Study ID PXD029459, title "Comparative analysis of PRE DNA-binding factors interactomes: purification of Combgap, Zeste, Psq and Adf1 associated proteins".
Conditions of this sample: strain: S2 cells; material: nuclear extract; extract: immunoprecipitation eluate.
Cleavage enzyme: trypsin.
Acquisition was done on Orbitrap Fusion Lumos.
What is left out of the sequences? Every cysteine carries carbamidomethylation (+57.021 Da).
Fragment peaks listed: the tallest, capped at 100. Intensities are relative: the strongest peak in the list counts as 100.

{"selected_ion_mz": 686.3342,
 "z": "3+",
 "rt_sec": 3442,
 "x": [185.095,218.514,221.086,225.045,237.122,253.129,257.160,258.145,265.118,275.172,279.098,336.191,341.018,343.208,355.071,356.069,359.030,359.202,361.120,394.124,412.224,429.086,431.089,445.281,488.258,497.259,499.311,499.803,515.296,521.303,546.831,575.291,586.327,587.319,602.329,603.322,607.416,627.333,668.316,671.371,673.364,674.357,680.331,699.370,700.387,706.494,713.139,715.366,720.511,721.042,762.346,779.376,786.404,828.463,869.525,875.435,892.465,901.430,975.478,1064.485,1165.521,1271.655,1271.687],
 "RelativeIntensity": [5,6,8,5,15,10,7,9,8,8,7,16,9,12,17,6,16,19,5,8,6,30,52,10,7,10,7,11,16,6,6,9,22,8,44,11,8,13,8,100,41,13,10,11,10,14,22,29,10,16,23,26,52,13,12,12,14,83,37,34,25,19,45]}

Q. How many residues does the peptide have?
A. 18 residues in total.

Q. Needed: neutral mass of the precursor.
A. Subtract 1.00728 from the m/z and multiply the result by 3: 2055.981 Da.

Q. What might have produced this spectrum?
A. SPLNYGFITYDDPEAVQK 99%

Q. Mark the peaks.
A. b2 185.095, int. TY-28 237.122, y2-18 257.160, y2-17 258.145, int. TY 265.118, y2 275.172, int. YD 279.098, y6(2+) 336.191, int. YDD 394.124, b4 412.224, y4 445.281, b5 575.291, y6 671.371, precursor-18(3+) 680.331, b7-17 762.346, b7 779.376, y7 786.404, b8-17 875.435, b8 892.465, y8 901.430, b9-18 975.478, y9 1064.485, y10 1165.521

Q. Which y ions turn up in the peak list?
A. y2, y4, y6, y7, y8, y9 and y10.

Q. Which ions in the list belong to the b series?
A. b2, b4, b5, b7 and b8.

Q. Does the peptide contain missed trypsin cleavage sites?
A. Missed sites: 0.

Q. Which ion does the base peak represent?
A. The ion y6 accounts for m/z 671.371: the last 6 residues (PEAVQK), charge 1+.